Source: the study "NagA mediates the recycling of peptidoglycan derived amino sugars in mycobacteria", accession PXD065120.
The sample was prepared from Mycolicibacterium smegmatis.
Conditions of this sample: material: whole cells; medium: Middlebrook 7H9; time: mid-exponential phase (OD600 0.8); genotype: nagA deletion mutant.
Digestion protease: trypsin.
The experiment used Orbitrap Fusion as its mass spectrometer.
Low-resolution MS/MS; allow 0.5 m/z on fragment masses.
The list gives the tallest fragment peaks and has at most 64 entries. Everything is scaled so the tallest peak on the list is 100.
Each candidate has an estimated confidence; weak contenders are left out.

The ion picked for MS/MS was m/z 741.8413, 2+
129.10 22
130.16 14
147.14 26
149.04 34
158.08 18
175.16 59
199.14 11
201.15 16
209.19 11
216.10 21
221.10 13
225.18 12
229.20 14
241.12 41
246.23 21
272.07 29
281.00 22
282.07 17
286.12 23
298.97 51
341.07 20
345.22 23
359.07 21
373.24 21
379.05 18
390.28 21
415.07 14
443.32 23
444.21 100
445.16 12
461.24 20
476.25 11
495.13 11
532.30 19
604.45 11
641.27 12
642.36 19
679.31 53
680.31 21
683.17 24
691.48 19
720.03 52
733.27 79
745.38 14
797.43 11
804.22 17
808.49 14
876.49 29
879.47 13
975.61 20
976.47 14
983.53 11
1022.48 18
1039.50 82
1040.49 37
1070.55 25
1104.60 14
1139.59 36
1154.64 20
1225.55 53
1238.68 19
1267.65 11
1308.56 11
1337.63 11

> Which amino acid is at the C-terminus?
Arginine (R).

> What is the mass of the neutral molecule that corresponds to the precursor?
1481.668 Da, found by subtracting 1.00728 from the m/z and multiplying the difference by 2.

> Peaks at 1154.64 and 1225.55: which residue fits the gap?
Subtraction gives 70.91, which matches the residue mass of alanine (A) (71.04).

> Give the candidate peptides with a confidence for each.
* TRADC(cam)AEFAASGAR - 99%

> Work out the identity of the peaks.
158.08 = y(1)-17 | 175.16 = y(1) | 229.20 = y(2)-17 | 241.12 = b(2)-17 | 246.23 = y(2) | 373.24 = y(4)-17 | 390.28 = y(4) | 444.21 = b(4) | 445.16 = b(4) isotope | 461.24 = y(5) | 476.25 = b(8)^2+ | 532.30 = y(6) | 604.45 = y(12)-18^2+ or b(5) | 679.31 = y(7) | 680.31 = y(7) isotope | 691.48 = y(13)^2+ | 733.27 = precursor-18^2+ | 804.22 = b(7) | 808.49 = y(8) | 879.47 = y(9) | 1022.48 = b(9) | 1039.50 = y(10) | 1040.49 = y(10) isotope | 1154.64 = y(11) | 1225.55 = y(12) | 1308.56 = b(13)

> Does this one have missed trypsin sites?
1, C-terminal to R2.

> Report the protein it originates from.
proline dehydrogenase (MSMEI_4989, I7FRM7), residues 178 to 191.

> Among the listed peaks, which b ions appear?
b4, b7, b8, b9 and b13.